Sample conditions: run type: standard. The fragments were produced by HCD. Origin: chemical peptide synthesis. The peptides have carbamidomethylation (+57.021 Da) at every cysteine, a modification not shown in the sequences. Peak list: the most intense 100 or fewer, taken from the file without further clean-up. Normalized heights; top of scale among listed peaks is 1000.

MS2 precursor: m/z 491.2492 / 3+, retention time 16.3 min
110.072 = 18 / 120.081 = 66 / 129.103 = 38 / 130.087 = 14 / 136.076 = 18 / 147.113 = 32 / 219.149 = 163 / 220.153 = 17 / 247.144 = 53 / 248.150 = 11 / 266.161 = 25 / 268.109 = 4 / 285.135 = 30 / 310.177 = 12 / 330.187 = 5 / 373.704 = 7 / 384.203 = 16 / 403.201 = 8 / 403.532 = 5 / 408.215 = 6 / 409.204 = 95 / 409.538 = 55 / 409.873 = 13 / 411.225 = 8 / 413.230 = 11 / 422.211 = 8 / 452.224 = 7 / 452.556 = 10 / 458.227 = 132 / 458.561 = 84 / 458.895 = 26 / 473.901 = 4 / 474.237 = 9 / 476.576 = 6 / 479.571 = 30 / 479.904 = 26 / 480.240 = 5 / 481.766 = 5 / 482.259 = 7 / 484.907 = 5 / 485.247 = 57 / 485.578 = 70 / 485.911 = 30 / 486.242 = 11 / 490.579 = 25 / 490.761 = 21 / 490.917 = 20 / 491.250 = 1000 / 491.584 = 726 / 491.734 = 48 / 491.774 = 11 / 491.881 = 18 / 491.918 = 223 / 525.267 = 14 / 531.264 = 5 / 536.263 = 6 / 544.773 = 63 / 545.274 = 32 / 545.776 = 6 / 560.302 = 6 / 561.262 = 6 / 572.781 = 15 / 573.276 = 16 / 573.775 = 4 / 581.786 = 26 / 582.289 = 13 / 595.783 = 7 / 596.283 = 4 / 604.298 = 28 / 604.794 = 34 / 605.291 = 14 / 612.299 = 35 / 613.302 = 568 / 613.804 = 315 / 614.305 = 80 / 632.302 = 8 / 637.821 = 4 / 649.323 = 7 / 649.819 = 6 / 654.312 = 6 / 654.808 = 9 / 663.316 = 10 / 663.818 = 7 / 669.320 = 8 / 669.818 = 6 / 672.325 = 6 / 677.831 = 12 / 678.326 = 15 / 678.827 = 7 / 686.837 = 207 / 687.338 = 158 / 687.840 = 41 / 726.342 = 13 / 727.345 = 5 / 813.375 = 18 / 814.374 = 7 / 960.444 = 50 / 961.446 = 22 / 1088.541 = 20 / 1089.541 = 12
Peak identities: 147.11 is y1, 310.18 is y2, 411.23 is y3, 525.27 is y4, 612.30 is y5, 726.34 is y6, 813.38 is y7, 960.44 is y8, 1088.54 is y9, 544.77 is y9(2+), 613.30 is y10(2+), 409.20 is y10(3+), 686.84 is y11(2+), 458.23 is y11(3+), 247.14 is b2, 384.20 is b3, 330.19 is b5(2+), 373.70 is b6(2+), 474.24 is b8(2+), 531.26 is b9(2+), 581.79 is b10(2+), 663.32 is b11(2+), 129.10 is y1-H2O, 130.09 is y1-NH3, 536.26 is y9-NH3(2+), 604.30 is y10-H2O(2+), 604.79 is y10-NH3(2+), 677.83 is y11-H2O(2+), 678.33 is y11-NH3(2+), 422.21 is b7-NH3(2+), 572.78 is b10-H2O(2+), 573.28 is b10-NH3(2+), 654.31 is b11-H2O(2+), 654.81 is b11-NH3(2+), 219.15 is a2, 485.25 is prec-H2O(3+), 485.58 is prec-NH3(3+), 491.25 is prec(3+), 266.16 is internal HK, 285.14 is internal FH, 413.23 is internal FHK, 560.30 is internal FHKF, 110.07 is immonium H, 120.08 is immonium F, 136.08 is immonium Y, 220.15 is a2 isotope, 248.15 is b2 isotope, 409.54 is y10(3+) isotope, 409.87 is y10(3+) 2nd isotope, 458.56 is y11(3+) isotope, 458.90 is y11(3+) 2nd isotope, 485.91 is prec-NH3(3+) isotope, 486.24 is prec-NH3(3+) 2nd isotope, 491.58 is prec(3+) isotope, 545.27 is y9(2+) isotope, 545.78 is y9(2+) 2nd isotope, 573.78 is b10-NH3(2+) isotope, 582.29 is b10(2+) isotope, 605.29 is y10-NH3(2+) isotope, 613.80 is y10(2+) isotope, 614.31 is y10(2+) 2nd isotope, 663.82 is b11(2+) isotope, 678.83 is y11-NH3(2+) isotope, 687.34 is y11(2+) isotope, 687.84 is y11(2+) 2nd isotope, 727.35 is y6 isotope, 814.37 is y7 isotope, 961.45 is y8 isotope, 1089.54 is y9 isotope
Peptide: VFHKFSNSNTYK [almost certain]
Error: +0.1 ppm
Share of listed intensity explained: 90%
Residues whose order the peaks leave open: none